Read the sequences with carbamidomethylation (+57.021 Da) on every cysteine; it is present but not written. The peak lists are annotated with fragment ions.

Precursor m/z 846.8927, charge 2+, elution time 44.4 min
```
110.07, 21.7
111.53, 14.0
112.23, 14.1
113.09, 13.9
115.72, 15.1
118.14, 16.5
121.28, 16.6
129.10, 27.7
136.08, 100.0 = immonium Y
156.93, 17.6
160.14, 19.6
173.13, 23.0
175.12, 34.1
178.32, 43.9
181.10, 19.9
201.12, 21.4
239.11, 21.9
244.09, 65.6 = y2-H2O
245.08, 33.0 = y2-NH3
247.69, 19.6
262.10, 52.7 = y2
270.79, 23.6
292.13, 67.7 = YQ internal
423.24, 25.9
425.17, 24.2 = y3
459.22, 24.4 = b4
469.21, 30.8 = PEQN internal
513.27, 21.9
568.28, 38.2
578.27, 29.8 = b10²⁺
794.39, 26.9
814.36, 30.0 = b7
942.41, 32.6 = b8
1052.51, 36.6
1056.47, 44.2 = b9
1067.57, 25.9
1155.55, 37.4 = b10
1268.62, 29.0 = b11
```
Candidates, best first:
1) KTNDEPEQNVIYQD	99%
Modifications: none
Formula: C71H109N19O29
Precursor error: +4.1 ppm
Intensity explained: 52%
Bond coverage: 7 of 13
Precursor neutral mass: 1691.771 Da
Specificity: one end was not made by the enzyme
Residues the ladder does not order: K1-D4, E5-E7, Q13-D14

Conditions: Proteins were proteolysed with trypsin. The peptide ions were fragmented by HCD; the mass spectrometer was Orbitrap Fusion Lumos.